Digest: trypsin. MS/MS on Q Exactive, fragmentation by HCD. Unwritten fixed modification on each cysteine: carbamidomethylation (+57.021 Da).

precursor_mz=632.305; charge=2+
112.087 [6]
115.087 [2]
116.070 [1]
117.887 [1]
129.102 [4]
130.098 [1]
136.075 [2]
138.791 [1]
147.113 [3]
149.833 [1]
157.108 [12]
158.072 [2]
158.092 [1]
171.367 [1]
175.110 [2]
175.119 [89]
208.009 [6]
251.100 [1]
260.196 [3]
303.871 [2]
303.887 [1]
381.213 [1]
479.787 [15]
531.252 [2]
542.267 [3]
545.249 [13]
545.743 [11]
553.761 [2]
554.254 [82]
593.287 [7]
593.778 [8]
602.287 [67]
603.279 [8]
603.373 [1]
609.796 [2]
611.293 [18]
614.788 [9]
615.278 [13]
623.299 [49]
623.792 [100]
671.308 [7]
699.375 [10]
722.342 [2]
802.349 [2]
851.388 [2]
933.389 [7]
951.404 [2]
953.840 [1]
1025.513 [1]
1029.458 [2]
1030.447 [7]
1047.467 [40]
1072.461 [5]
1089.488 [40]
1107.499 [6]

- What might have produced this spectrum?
  RQQEEMMRR
P(correct): 0.99

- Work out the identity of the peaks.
  112.087: immonium R-NH3; 157.108: y1-H2O; 158.092: y1-NH3; 175.119: y1; 542.267: b4; 545.249: b8++; 545.743: y8-NH3++; 554.254: y8++; 623.299: precursor-H2O++; 623.792: precursor-NH3++; 671.308: b5; 722.342: y5; 802.349: b6; 851.388: y6; 933.389: b7; 1072.461: b8-NH3; 1089.488: b8; 1107.499: y8

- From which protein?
  Non-POU domain-containing octamer-binding protein (NONO, Q15233), residues 357 to 365.

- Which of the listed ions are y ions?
  y1, y5, y6 and y8.

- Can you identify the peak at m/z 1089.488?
  m/z 1089.488, ion b8, the first 8 residues (RQQEEMMR), charge 1+.

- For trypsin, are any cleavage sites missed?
  Missed cleavages: 2; C-terminal to R1 and R8.